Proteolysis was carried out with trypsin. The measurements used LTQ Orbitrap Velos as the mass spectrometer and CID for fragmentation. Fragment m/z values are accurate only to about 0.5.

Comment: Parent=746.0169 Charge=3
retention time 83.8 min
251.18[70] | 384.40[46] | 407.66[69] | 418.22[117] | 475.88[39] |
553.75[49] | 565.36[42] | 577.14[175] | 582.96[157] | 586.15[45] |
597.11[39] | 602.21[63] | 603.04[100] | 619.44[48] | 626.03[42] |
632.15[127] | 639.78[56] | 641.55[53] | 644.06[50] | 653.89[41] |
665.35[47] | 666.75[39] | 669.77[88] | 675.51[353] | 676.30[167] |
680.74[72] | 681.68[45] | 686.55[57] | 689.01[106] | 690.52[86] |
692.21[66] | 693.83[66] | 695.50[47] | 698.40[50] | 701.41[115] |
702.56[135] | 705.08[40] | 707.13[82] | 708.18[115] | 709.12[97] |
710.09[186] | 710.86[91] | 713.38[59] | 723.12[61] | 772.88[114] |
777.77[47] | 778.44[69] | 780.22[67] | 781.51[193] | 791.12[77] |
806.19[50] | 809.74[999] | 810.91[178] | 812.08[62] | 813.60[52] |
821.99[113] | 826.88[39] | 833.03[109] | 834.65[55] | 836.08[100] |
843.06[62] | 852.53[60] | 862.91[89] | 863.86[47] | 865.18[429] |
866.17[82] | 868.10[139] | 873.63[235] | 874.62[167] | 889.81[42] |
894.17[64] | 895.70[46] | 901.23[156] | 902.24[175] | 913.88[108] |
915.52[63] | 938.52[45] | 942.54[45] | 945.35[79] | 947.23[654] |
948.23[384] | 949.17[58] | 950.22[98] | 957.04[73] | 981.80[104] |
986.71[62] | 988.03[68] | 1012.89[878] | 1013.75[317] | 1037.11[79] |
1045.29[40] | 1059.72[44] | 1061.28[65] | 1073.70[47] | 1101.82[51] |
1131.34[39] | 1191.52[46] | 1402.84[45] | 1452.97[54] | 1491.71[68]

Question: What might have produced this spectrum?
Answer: VLMFQGM[Oxidation]EGYDDIRPGYTK
Assignment confidence: very strong, 98%

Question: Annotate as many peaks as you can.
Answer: 809.74 is y14(2+) | 1012.89 is y17(2+) | 947.23 is y16(2+) | 675.51 is y17(3+) | 873.63 is y15(2+) | 582.96 is y15(3+) | 913.88 is b16(2+) | 707.13 is y12(2+) or y18-H2O(3+) | 834.65 is y7 | 619.44 is b5 | 565.36 is y5

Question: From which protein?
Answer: Anthranilate phosphoribosyltransferase (JK351_08275, A0A8T5CB29), residues 235 to 253 (shared; other genes: 3).